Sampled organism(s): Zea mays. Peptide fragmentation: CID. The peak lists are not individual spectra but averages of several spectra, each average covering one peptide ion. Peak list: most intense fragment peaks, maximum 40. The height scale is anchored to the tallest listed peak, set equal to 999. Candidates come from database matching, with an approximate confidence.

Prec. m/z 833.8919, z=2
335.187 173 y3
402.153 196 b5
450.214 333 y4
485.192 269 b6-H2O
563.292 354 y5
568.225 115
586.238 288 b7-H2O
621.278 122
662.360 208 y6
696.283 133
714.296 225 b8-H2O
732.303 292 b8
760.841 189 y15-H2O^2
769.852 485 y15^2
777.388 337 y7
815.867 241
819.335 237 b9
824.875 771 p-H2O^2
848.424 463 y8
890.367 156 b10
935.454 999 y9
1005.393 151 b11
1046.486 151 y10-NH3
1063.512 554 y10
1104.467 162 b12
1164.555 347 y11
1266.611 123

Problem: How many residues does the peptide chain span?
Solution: 17 residues long.

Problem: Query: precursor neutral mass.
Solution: Multiplying (m/z − 1.00728) by 2 gives a neutral mass of 1665.769 Da.

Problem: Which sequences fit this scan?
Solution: {"GATGDTTQSADVLDTSK": "99%"}

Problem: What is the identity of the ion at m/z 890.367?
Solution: Peak at m/z 890.367, assigned b10: the first 10 residues (GATGDTTQSA), charge 1+.

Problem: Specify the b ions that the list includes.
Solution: b5, b8, b9, b10, b11 and b12.

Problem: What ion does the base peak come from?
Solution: That's y9 at m/z 935.454, in other words the last 9 residues (SADVLDTSK), charge 1+.

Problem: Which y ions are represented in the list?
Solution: y3, y4, y5, y6, y7, y8, y9, y10, y11 and y15.